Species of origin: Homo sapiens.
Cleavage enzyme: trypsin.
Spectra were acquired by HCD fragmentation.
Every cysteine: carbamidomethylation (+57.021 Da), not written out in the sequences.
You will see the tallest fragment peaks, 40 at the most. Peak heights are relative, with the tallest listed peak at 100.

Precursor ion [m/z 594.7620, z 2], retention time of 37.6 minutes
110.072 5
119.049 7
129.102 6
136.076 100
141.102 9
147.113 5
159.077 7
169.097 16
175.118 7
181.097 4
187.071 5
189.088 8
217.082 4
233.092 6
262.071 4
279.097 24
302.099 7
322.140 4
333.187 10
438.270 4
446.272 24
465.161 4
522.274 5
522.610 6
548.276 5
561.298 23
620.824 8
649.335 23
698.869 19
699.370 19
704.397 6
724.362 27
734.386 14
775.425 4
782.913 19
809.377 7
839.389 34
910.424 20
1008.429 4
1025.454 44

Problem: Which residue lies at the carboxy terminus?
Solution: Arginine, i.e. R.

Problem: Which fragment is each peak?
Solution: [(136.076, "Y immonium"), (159.077, "internal SA"), (175.118, "y1+"), (187.071, "internal N(deam)A"), (262.071, "b2-NH3+"), (279.097, "b2+"), (302.099, "internal N(deam)AD"), (322.140, "a3+"), (333.187, "y3+"), (446.272, "y4+"), (465.161, "b4+"), (561.298, "y5+"), (724.362, "y6+"), (839.389, "y7+"), (910.424, "y8+"), (1008.429, "y9-NH3+"), (1025.454, "y9+")]

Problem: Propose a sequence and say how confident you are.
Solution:
1. YN(deam)ADYDLSAR 99%